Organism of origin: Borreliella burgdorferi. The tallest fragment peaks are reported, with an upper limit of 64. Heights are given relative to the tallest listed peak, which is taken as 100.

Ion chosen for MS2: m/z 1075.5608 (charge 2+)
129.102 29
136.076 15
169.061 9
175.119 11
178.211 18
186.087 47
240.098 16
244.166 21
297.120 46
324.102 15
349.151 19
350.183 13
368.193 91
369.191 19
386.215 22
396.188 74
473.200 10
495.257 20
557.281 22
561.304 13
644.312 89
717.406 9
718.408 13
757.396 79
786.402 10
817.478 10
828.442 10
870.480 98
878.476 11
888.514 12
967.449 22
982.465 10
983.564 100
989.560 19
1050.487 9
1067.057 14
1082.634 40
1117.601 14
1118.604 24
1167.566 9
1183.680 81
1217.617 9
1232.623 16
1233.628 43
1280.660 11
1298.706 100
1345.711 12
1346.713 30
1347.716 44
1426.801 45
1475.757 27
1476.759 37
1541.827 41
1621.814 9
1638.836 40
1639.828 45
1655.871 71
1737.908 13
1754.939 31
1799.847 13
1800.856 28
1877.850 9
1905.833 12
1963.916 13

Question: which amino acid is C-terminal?
R (arginine).

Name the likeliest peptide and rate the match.
1) (-18.01)-EQGVVNDKDTVIIISGNPNR [99%]

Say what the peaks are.
175.119: y1
186.087: QG internal
240.098: b2
297.120: b3
368.193: a4
369.191: y3-NH3
386.215: y3
396.188: b4
473.200: NDKD internal
495.257: b5
557.281: y5
644.312: y6
757.396: y7
828.442: y15++
870.480: y8
967.449: b9
983.564: y9
1050.487: b10-H2O
1067.057: p-NH3++
1082.634: y10
1167.566: b11
1183.680: y11
1280.660: b12
1298.706: y12
1426.801: y13
1541.827: y14
1638.836: y15-NH3
1639.828: y15-NH3 13C
1655.871: y15
1737.908: y16-NH3
1754.939: y16